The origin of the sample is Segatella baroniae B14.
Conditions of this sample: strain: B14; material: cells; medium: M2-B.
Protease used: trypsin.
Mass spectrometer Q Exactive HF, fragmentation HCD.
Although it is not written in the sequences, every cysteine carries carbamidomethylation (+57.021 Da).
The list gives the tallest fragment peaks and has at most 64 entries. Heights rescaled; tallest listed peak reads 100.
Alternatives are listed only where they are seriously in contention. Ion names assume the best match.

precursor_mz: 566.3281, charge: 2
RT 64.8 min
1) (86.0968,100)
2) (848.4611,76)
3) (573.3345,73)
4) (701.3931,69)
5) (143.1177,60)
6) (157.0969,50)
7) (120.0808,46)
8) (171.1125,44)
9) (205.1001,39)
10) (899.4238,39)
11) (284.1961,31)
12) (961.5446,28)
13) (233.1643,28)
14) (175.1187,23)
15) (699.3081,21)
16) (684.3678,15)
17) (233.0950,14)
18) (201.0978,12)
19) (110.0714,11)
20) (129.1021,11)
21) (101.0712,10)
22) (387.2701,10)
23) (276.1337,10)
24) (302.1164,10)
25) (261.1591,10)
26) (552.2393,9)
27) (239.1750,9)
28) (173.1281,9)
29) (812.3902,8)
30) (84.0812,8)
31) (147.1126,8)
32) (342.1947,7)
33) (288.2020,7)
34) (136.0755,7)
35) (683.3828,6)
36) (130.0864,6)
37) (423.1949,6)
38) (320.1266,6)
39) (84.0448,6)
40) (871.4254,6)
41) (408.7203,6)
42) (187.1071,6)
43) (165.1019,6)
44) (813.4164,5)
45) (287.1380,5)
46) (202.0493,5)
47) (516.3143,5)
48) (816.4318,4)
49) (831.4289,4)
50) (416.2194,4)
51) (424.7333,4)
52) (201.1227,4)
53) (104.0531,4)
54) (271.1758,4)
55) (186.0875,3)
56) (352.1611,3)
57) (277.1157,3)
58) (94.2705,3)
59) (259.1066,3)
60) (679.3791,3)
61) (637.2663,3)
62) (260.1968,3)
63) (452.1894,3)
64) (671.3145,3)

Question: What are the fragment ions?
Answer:
y1 +R: 175.1187
y2 +I: 288.2020
y3 +V: 387.2701
y4 +E: 516.3143
y5 +G: 573.3345
y6 +Q: 701.3931
y7 +F: 848.4611
y7^2: 424.7333
y8 +L: 961.5446
b2 +GI: 171.1125
b3 +L: 284.1961
y2-NH3: 271.1758
y6-H2O: 683.3828
y6-NH3: 684.3678
y6-H2O^2: 342.1947
y7-NH3: 831.4289
y7-NH3^2: 416.2194
a2: 143.1177
QG internal: 186.0875
LF-CO internal: 233.1643
LF internal: 261.1591
FQ internal: 276.1337
imm E-H2O: 84.0448
imm L/I: 86.0968
imm Q: 101.0712
imm F: 120.0808

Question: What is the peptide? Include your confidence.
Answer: GILFQGEVIR, probability 0.99